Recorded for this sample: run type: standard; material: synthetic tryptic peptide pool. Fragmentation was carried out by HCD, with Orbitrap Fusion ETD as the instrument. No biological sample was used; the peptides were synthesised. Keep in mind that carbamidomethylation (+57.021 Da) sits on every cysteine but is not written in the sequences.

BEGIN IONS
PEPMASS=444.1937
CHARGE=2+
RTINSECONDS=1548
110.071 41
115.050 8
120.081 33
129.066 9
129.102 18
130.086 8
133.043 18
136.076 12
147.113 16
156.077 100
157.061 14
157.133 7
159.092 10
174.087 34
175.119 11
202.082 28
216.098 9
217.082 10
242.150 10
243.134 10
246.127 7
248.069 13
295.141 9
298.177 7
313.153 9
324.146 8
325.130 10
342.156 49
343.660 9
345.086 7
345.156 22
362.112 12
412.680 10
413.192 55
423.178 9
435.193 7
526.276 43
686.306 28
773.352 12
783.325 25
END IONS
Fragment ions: 156.077: y_1; 342.156: y_2; 413.192: y_3; 526.276: y_4; 686.306: y_5; 343.660: y_5++; 202.082: b_2; 362.112: b_3; 324.146: y_2-H2O; 345.086: b_3-NH3; 174.087: a_2; 435.193: precursor-H2O++; 248.069: internal SC; 345.156: internal CLA; 110.071: imm(H); 133.043: imm(C(cam)); 159.092: imm(W)
Peptide matches:
1. NSCLAWH | 99%
Share of listed intensity explained: 64%; Backbone bonds with an ion: 5 of 6